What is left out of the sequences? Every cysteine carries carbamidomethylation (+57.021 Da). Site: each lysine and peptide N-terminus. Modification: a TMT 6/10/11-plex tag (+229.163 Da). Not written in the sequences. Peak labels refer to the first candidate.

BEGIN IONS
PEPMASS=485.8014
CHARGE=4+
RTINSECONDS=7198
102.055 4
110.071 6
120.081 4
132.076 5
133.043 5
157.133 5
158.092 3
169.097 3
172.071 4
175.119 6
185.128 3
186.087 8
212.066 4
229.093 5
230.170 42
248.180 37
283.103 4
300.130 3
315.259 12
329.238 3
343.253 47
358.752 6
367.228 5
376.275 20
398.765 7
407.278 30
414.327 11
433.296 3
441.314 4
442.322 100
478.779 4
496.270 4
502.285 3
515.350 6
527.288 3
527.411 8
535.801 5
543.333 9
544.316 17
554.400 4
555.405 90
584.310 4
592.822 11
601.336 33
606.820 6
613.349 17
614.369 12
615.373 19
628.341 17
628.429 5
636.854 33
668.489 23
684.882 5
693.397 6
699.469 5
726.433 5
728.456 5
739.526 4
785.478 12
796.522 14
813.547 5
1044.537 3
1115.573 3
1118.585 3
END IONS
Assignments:
m/z 376.275: y1 +K
m/z 358.752: y4++ +ALR
m/z 813.547: y5 +P
m/z 407.278: y5++
m/z 544.316: y7++ +NC
m/z 601.336: y8++ +N
m/z 636.854: y9++ +A
m/z 693.397: y10++ +L
m/z 343.253: b1 +L
m/z 442.322: b2 +V
m/z 555.405: b3 +I
m/z 668.489: b4 +L
m/z 739.526: b5 +A
m/z 515.350: y2-NH3
m/z 628.429: y3-NH3
m/z 699.469: y4-NH3
m/z 796.522: y5-NH3
m/z 398.765: y5-NH3++
m/z 478.779: y6-NH3++
m/z 535.801: y7-NH3++
m/z 592.822: y8-NH3++
m/z 628.341: y9-NH3++
m/z 684.882: y10-NH3++
m/z 315.259: a1
m/z 414.327: a2
m/z 527.411: a3
m/z 157.133: internal LA-CO
m/z 158.092: internal AN-CO
m/z 169.097: internal PA
m/z 185.128: internal LA
m/z 186.087: internal AN
m/z 229.093: internal NN
m/z 300.130: internal ANN
m/z 133.043: imm C(cam)
m/z 230.170: tag ion
Best candidate: LVILANNCPALRK
Reliability: very high, 99%
Mods: only the fixed ones
Elemental formula: C81[13C]8H156N22[15N]2O21S
Explained intensity: 75%
Bonds covered: 9 of 12
Protein: Large ribosomal subunit protein eL30 (Rpl30, P62889)
Protein positions: 45-57
Protein's organism: Mus musculus
Precursor neutral mass: 1939.176 Da
Order not shown by the fragments: N7-C8, A10-R12

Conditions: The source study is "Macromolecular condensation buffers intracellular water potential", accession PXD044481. Source species: Mus musculus. The enzyme used for digestion was trypsin. Recorded with HCD fragmentation (instrument: Q Exactive).